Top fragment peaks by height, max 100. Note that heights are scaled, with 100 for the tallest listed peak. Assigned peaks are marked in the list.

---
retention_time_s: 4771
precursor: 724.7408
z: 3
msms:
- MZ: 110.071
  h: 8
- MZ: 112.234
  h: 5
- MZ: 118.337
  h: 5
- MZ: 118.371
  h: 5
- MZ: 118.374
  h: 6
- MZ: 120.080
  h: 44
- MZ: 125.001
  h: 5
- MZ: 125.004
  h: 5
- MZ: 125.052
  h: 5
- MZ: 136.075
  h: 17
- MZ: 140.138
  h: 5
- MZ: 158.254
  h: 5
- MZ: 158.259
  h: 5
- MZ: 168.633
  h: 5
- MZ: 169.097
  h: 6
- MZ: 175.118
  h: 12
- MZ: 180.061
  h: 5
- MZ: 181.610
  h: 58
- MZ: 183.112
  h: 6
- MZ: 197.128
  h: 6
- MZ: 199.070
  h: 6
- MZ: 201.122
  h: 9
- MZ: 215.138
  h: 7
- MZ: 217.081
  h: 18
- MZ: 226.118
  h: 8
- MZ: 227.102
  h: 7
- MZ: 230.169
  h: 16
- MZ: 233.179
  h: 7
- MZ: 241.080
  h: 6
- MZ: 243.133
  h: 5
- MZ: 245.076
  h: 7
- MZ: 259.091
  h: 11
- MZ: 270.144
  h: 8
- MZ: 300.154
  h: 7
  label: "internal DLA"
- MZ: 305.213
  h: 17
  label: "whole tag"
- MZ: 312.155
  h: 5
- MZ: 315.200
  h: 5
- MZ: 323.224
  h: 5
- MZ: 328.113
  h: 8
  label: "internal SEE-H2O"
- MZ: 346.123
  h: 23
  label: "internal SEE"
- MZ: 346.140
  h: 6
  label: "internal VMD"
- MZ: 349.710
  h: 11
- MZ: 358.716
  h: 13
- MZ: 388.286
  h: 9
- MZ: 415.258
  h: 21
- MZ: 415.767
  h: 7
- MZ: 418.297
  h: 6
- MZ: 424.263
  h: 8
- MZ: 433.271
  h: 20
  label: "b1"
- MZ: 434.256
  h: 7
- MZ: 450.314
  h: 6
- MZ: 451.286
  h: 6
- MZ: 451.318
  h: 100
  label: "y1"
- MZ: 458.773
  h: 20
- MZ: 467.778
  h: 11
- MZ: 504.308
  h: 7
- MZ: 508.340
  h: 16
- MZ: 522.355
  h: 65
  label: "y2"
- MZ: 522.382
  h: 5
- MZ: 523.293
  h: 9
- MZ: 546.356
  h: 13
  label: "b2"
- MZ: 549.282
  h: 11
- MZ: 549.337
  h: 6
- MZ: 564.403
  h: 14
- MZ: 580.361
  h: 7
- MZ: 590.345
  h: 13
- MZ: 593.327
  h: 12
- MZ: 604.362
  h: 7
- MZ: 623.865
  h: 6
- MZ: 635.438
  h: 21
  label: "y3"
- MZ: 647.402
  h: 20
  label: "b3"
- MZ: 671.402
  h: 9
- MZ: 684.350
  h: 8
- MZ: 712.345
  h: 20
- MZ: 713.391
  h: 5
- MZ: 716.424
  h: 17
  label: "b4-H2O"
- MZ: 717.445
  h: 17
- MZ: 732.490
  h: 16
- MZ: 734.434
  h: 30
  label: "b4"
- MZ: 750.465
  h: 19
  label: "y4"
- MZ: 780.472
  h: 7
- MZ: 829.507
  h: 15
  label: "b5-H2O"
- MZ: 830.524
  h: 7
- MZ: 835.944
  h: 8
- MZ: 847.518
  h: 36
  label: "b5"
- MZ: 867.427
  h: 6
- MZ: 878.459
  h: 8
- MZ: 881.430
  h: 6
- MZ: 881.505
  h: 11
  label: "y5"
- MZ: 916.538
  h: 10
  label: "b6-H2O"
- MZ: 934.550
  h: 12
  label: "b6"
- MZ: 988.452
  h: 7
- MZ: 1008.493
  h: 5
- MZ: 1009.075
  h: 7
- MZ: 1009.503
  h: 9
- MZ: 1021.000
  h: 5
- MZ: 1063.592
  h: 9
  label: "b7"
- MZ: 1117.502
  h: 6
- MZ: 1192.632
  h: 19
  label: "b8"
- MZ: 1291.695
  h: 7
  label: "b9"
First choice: (tmtpro)-QLTSISEEVMDLAK(tmtpro), secure
Modifications: a TMTpro tag on the N-terminus and a TMTpro tag on K14 | Monoisotopic mass: 2171.2005 Da | Precursor error: +0.0 ppm | Intensity explained: 39% | Cleavages seen: 13 of 13 | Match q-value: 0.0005 | From protein: Bifunctional 3'-5' exonuclease/ATP-dependent helicase WRN (WRN, Q14191) | Location: 253-266 | Protein's organism: Homo sapiens | Neutral mass: 2171.201 Da | Residues the ladder does not order: none

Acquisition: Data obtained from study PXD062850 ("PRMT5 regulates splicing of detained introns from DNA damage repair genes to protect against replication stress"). Sample organism: Homo sapiens. Experimental condition: material: Merkel cell carcinoma cells. Digested with trypsin. Instrument: Orbitrap Eclipse; fragmentation: HCD.